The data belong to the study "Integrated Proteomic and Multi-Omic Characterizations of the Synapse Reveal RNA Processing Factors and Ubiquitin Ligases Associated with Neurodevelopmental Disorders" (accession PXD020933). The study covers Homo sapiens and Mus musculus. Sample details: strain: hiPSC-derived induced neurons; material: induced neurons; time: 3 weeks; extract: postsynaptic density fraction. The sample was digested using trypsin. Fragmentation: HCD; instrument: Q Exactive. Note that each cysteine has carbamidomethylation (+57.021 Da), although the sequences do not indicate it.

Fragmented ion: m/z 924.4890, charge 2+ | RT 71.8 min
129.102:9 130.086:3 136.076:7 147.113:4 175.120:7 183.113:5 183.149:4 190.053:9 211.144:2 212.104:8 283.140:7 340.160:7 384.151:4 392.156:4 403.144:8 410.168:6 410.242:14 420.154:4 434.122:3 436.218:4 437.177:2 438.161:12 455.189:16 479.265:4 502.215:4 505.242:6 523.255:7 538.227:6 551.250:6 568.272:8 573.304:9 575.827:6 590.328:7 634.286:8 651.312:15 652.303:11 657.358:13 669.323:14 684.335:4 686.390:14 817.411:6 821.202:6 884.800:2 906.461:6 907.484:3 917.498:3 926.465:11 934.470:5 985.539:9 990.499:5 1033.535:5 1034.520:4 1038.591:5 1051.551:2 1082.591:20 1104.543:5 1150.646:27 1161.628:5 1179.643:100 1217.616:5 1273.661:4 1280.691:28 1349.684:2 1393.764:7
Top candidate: DGPNALTPPPTTPE[+14.0157]WIK
Confidence: highly likely
Chemical formula: C85H130N20O26
Monoisotopic mass: 1846.9465 Da
Error: +9.2 ppm
Explained intensity: 56%
Bonds covered: 8 of 16
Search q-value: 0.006
Species: Homo sapiens
Observed mass: 1846.963 Da
Marked peaks:
mz,ion
1179.643,y10
1280.691,y11
1082.591,y9
455.189,b5
651.312,b7-H2O
686.390,y5
669.323,b7
438.161,b5-NH3
652.303,b7-NH3
985.539,y8
129.102,y1-H2O
568.272,b6
212.104,internal PN
283.140,internal PNA
340.160,internal GPNA
590.328,y10^2+
1393.764,y12
551.250,b6-NH3
1161.628,y10-H2O
147.113,y1
384.151,b4
130.086,y1-NH3
437.177,b5-H2O